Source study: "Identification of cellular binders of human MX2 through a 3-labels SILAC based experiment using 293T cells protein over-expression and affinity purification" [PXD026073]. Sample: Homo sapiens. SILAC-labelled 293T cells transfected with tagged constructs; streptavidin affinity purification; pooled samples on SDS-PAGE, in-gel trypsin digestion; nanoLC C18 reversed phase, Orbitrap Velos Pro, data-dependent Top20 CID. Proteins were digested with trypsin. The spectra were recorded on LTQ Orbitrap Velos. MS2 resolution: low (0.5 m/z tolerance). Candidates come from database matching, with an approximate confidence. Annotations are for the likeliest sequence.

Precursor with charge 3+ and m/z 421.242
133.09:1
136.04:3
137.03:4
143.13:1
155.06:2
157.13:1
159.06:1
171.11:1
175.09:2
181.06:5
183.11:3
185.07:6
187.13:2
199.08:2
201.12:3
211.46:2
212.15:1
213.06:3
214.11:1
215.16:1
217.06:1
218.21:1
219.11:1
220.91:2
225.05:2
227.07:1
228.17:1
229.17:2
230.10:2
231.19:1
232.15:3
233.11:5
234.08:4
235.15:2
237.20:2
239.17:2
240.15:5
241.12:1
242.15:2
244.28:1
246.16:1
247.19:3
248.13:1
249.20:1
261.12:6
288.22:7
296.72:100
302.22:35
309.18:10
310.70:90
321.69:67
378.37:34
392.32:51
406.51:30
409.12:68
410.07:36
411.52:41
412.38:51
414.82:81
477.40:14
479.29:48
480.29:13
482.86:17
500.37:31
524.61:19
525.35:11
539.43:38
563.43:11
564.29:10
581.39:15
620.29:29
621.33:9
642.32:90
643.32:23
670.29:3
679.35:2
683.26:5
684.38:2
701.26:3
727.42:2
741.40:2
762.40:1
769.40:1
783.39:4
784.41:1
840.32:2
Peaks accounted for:
181.06 → y1
309.18 → y2
479.29 → y4
240.15 → y4 2+
642.32 → y5
321.69 → y5 2+
741.40 → y6
261.12 → b5 2+
620.29 → b6
310.70 → b6 2+
783.39 → b7
392.32 → b7 2+
477.40 → b9 2+
136.04 → imm Y
480.29 → y4 M+1
621.33 → b6 M+1
643.32 → y5 M+1
784.41 → b7 M+1
Likeliest peptide: GLHNVVYGIQR(+6) (prob. 0.99)
Formula: C50[13C]6H90N18O15; From protein: CCR4-NOT transcription complex subunit 1 (CNOT1, A5YKK6); Location: 373-383; Taxon: Homo sapiens; Precursor neutral mass: 1260.704 Da